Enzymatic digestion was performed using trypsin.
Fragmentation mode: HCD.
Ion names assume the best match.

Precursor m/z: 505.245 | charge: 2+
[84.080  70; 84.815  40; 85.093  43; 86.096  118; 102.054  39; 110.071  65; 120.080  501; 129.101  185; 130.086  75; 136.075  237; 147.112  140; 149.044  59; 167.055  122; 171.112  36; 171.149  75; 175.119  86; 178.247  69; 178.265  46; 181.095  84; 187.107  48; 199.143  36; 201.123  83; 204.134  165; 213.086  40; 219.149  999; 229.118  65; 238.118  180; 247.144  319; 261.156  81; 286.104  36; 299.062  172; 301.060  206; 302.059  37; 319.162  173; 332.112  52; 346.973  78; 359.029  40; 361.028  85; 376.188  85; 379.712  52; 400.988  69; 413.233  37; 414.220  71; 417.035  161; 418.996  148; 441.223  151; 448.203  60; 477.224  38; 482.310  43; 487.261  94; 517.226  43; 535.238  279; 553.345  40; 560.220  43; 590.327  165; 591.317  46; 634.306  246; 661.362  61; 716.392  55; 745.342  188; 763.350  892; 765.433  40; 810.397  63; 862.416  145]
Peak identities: 147.112: y1 | 204.134: y2 | 319.162: y3 | 448.203: y4 | 535.238: y5 | 634.306: y6 | 763.350: y7 | 862.416: y8 | 247.144: b2 | 376.188: b3 | 129.101: y1-H2O | 130.086: y1-NH3 | 187.107: y2-NH3 | 517.226: y5-H2O | 745.342: y7-H2O | 219.149: a2 | 201.123: internal-VE-CO | 229.118: internal-VE | 332.112: internal-SED | 84.080: immonium K-NH3 | 102.054: immonium E | 120.080: immonium F
Suggested sequence: FVEVSEDGK, 0.99
Theoretical neutral mass: 1008.4764 Da
Explained intensity: 58%
Cleavages seen: 8 of 8
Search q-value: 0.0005
Order not shown by the fragments: none